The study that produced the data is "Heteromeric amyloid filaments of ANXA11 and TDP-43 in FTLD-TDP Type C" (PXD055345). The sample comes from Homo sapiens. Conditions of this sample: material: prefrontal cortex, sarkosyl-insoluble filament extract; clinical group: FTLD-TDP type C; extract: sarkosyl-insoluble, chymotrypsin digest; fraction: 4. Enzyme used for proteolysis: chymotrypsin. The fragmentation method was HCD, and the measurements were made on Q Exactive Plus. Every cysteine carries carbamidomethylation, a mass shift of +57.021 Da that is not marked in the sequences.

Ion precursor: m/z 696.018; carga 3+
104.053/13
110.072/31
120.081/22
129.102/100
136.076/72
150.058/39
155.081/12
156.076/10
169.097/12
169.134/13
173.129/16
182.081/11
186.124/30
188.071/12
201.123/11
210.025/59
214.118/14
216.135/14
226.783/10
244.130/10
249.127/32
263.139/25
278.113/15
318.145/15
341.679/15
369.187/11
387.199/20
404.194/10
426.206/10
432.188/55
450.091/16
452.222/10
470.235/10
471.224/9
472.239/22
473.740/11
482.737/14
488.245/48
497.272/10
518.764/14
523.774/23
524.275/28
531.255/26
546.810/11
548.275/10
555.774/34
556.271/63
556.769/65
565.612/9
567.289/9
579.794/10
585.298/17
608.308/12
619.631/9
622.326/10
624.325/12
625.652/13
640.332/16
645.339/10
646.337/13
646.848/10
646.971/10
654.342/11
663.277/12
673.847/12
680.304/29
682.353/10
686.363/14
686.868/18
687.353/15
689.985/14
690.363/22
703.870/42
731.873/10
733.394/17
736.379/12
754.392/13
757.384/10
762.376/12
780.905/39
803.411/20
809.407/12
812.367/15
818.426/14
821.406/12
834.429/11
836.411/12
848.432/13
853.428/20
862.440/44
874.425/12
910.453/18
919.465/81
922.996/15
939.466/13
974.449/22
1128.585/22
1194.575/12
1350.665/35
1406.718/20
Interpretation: GNSKTPPPGQAGKSVPGYNVM
Match confidence: confident
Could also be: n/a
Molecular formula: C90H144N26O29S
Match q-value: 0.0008
Protein match: Acyl-CoA synthetase short-chain family member 3, mitochondrial (ACSS3, Q9H6R3)
Position in protein: 465-485
Taxon: Homo sapiens
Termini: one end was not made by the enzyme
Peaks accounted for: b19++ 919.465, imm Y 136.076, int PGYN 432.188, b5 488.245, b18++ 862.440, b15++ 703.870, b17++ 780.905, y1 150.058, y2 249.127, y6 680.304, int PGYNV 531.255, b18-H2O++ 853.428, b15 1406.718, b4 387.199, b19-H2O++ 910.453, b6 585.298, b7++ 341.679, int PGY 318.145, b10++ 482.737, b9-H2O 818.426, imm M 104.053, b9 836.411, y6-NH3 663.277, b8-NH3 762.376, b10-H2O++ 473.740, b4-H2O 369.187, b14++ 654.342, b5-H2O 470.235, b7 682.353, b14-H2O++ 645.339, b6-H2O 567.289, b5-NH3 471.224